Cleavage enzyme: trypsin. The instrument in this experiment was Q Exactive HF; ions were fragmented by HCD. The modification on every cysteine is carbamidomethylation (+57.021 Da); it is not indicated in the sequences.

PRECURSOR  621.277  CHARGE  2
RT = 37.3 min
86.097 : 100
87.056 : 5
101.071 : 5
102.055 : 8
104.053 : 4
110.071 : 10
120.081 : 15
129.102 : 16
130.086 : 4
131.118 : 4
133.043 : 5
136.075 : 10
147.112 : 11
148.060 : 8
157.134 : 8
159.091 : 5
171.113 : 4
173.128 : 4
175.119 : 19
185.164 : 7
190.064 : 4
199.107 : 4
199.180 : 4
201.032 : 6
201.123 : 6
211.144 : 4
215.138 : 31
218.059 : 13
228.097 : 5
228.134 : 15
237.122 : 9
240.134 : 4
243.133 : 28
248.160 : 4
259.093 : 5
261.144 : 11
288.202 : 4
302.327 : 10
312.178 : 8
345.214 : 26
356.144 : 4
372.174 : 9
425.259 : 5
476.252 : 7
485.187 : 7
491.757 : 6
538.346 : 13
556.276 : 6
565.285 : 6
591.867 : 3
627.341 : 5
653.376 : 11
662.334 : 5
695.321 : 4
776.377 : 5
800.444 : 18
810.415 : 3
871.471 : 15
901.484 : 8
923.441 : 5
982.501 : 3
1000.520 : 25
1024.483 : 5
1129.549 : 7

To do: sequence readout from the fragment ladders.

The neutral mass calculated from the precursor m/z 621.277 and charge 2+ is 1240.539 Da.

y series from the C-terminal end, starting value H2O + H+ (19.018):
y1 147.112: +128.094 = K
y2 248.160: +101.048 = T
y3 345.214: +97.054 = P
y4 476.252: +131.038 = M
y5 662.334: +186.082 = W
y6 776.377: +114.043 = N
y7 923.441: +147.064 = F
y8 1024.483: +101.042 = T
Going from the last y ion to the whole peptide (MH+): 217.06 = perhaps C(+57.02) + G (order unknown)

That gives <217.06>TFNWMPTK; these steps do not settle the rest.

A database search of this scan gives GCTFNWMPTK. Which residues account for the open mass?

217.06: GC[Carbamidomethyl], 217.052 by calculation
Peptide mass: 1240.537 Da (calculated).

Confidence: confident
What each peak is:
- Imm-N, 87.06
- Imm-M, 104.05
- Imm-F, 120.08
- y(1)-H2O, 129.10
- y(1)-NH3, 130.09
- Imm-C(cam), 133.04
- y(1), 147.11
- Imm-W, 159.09
- a(2), 190.06
- b(2), 218.06
- y(2), 248.16
- y(3), 345.21
- y(4), 476.25
- y(5), 662.33
- y(6), 776.38
- y(7), 923.44
- y(8), 1024.48
Likely also present: IEEAFDLLHR, 2+, precursor 621.83. Ions: y(1) 175.12, b(2) 243.13, y(2) 312.18, b(3) 372.17, y(3) 425.26, y(4) 538.35, y(5) 653.38, y(6) 800.44, y(8) 1000.52